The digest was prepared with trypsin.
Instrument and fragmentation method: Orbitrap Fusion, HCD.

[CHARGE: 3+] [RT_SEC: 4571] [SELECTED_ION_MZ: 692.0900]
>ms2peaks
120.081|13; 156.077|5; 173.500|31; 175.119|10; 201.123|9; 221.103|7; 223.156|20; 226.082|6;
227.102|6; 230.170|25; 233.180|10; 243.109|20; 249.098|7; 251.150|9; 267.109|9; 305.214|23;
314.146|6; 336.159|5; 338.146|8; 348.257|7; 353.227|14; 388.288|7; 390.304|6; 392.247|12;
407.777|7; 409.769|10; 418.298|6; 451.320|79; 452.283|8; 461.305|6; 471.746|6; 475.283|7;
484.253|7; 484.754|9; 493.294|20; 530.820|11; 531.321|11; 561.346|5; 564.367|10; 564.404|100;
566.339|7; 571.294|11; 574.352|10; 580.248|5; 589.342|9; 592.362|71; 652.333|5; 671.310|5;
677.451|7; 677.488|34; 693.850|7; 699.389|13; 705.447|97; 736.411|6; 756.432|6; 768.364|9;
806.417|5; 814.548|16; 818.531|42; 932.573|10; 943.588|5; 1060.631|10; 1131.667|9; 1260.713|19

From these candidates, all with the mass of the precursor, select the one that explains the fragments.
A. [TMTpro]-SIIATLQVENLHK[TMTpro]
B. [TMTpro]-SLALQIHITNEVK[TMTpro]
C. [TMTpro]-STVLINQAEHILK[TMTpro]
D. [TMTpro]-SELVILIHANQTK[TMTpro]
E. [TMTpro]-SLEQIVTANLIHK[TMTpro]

Answer: C
For the b and y ions, the match counts are 2 for A, 2 for B, 16 for C, 2 for D and 5 for E.

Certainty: near certain, 99%
Explained peaks: [(201.123, "internal-TV"), (223.156, "internal-HI-CO"), (243.109, "internal-NQ"), (249.098, "internal-EH-H2O"), (251.150, "internal-HI"), (267.109, "internal-EH"), (305.214, "whole tag"), (314.146, "internal-NQA"), (338.146, "internal-AEH"), (392.247, "b1"), (407.777, "y4++"), (451.320, "y1"), (475.283, "b2-H2O"), (493.294, "b2"), (564.367, "a3"), (564.404, "y2"), (574.352, "b3-H2O"), (592.362, "b3"), (677.451, "a4"), (677.488, "y3"), (699.389, "b10++"), (705.447, "b4"), (814.548, "y4"), (818.531, "b5"), (932.573, "b6"), (943.588, "y5"), (1060.631, "b7"), (1131.667, "b8"), (1260.713, "b9")]